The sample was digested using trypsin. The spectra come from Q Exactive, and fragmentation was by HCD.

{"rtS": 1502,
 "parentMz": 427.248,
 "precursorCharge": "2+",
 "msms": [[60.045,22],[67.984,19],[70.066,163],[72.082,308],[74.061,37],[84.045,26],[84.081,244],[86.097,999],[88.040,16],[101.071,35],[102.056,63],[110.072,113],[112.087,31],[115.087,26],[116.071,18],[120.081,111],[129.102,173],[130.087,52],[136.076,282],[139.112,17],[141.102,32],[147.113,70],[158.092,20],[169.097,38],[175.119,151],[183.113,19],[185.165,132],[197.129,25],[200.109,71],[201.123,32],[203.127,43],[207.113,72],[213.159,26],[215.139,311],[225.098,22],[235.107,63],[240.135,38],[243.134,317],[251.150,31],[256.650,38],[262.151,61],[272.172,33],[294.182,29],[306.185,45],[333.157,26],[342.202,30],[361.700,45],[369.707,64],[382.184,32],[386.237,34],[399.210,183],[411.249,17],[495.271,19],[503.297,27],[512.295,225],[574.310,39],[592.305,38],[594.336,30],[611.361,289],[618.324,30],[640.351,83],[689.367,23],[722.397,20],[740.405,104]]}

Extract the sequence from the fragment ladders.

Precursor at m/z 427.248 and 2+, hence neutral mass 852.481 Da.

y ladder, starting at 19.018 for water plus a proton, read from the C-terminus:
y1 175.119: +156.101 = R
y2 262.151: +87.032 = S
y3 399.210: +137.059 = H
y4 512.295: +113.085 = L/I
y5 611.361: +99.066 = V
y6 740.405: +129.044 = E
MH+ - last y ion: 113.08 = L/I

b series (read from the N-terminus; start 1.007, a proton):
b2 243.134: +242.127 = possibly E + L/I, or K + N (order not shown)
b3 342.202: +99.068 = V

Peptide matched to the spectrum: LEVIHSR, computed mass 852.482 Da. Caveat: nothing in these steps tells L from I.

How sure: firm
Explained peaks: 60.05: imm(S) | 72.08: imm(V) | 84.05: imm(E-H2O) | 86.10: imm(L/I) | 102.06: imm(E) | 110.07: imm(H) | 112.09: imm(R-NH3) | 158.09: y1-NH3 | 175.12: y1 | 185.17: internal VI-CO | 213.16: internal VI | 215.14: a2 | 225.10: internal HS | 243.13: b2 | 251.15: internal IH | 256.65: y4^2 | 262.15: y2 | 306.19: y5^2 | 342.20: b3 | 361.70: y6-H2O^2 | 382.18: y3-NH3 | 399.21: y3 | 495.27: y4-NH3 | 512.30: y4 | 594.34: y5-NH3 | 611.36: y5 | 722.40: y6-H2O | 740.41: y6